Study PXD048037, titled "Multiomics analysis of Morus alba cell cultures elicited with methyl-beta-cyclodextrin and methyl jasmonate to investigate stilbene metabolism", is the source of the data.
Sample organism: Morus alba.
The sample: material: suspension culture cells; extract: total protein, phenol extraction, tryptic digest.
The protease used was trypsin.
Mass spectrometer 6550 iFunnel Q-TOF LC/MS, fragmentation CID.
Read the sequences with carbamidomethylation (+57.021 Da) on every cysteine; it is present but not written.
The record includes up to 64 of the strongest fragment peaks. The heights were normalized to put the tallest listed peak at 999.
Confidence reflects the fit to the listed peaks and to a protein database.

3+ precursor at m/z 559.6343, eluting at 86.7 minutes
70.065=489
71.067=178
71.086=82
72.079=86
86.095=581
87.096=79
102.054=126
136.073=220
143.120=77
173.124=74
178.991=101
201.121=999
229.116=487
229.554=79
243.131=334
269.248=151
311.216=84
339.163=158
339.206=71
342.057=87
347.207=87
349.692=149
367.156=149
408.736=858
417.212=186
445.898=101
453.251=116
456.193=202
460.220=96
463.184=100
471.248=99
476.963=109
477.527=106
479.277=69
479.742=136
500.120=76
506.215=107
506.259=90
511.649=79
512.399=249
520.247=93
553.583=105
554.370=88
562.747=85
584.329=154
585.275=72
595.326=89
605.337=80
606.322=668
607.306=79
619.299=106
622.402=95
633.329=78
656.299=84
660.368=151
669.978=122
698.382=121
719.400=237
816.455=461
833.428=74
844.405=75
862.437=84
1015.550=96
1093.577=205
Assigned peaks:
606.322  y6
719.400  y7 +I
816.455  y8 +P
408.736  y8^2+
1093.577  y10 +NY
229.116  b2 +DL
471.248  b4 +LE
584.329  b5 +I
698.382  b6 +N
595.326  y11-NH3^2+
844.405  b7-NH3
201.121  a2
70.065  imm(P)
86.095  imm(L/I)
102.054  imm(E)
136.073  imm(Y)
Leading candidate: DLLEINYPIGPFGTK (secure, 99%)
Modified residues: none
Chemical formula: C79H121N17O23
Intensity explained: 52%
Cleavages seen: 7 of 14
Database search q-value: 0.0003
Protein: Cytochrome c oxidase subunit 5b-2 (L484_005136, W9QF69)
Location: 85-99
Observed mass: 1675.881 Da